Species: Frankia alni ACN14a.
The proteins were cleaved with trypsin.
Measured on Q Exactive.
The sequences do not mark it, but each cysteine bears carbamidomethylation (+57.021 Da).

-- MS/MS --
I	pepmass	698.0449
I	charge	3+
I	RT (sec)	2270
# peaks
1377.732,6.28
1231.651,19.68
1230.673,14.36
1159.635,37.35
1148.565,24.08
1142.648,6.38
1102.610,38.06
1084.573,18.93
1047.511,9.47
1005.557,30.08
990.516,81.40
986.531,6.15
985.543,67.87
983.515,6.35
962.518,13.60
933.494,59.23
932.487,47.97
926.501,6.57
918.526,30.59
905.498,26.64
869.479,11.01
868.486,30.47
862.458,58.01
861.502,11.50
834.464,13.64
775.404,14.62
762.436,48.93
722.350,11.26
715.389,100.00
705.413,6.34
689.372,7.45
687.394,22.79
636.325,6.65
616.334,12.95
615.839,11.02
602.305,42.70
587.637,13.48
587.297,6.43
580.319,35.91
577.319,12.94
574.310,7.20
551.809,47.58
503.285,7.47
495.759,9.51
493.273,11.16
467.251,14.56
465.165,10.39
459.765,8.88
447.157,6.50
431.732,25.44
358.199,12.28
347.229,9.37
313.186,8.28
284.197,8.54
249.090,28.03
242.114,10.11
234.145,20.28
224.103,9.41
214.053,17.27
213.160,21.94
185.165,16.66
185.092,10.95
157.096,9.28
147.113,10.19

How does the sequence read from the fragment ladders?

A precursor at m/z 698.0449 with charge 3+ means a neutral mass of 2091.113 Da.

Reading the y ions from the C-terminus, with water plus a proton (19.018) as the start:
y1 147.113: +128.095 = K
y2 234.145: +87.032 = S
y3 347.229: +113.084 = L/I
y5 577.319: +230.090 = possibly E + T, or M + V
y6 705.413: +128.094 = K
y7 762.436: +57.023 = G
y8 861.502: +99.066 = V
y9 918.526: +57.024 = G
y10 1005.557: +87.031 = S
y11 1102.610: +97.053 = P
y12 1159.635: +57.025 = G
y13 1230.673: +71.038 = A
y14 1377.732: +147.059 = F
How far from the last y ion to MH+? 714.39 = a stretch of undetermined residues

The b ladder begins at 1.007 (a proton) and is read from the N-terminus:
b(n) 602.305: +601.298 = a stretch of undetermined residues
b(n) 715.389: +113.084 = L/I
b(n) 862.458: +147.069 = F
b(n) 933.494: +71.036 = A
b(n) 990.516: +57.022 = G

Reading, N- to C-terminus: [gap 601.298]LFAGPSGVGK[gap 230.090]LSK (unresolved stretches are given as masses). L stands for leucine or isoleucine, which have the same mass.

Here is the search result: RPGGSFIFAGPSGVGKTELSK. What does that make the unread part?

601.298: RPGGSF, 601.297 by calculation
230.090: TE, 230.090 by calculation
The whole peptide comes to 2091.111 Da, against 2091.113 measured.

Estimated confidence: 99%
Marked peaks: 147.113: y(1) | 157.096: internal GV | 185.092: internal PS | 224.103: internal GPS-H2O | 234.145: y(2) | 242.114: internal GPS | 347.229: y(3) | 358.199: b(7)^2+ | 431.732: b(8)^2+ | 459.765: y(9)^2+ | 467.251: b(9)^2+ | 495.759: b(10)^2+ | 503.285: y(10)^2+ | 551.809: y(11)^2+ | 574.310: a(6) | 577.319: y(5) | 580.319: y(12)^2+ | 602.305: b(6) | 615.839: y(13)^2+ | 687.394: a(7) | 689.372: y(14)^2+ | 705.413: y(6) | 715.389: b(7) | 762.436: y(7) | 834.464: a(8) | 861.502: y(8) | 862.458: b(8) | 905.498: a(9) | 918.526: y(9) | 933.494: b(9) | 962.518: a(10) | 990.516: b(10) | 1005.557: y(10) | 1102.610: y(11) | 1159.635: y(12) | 1230.673: y(13) | 1377.732: y(14)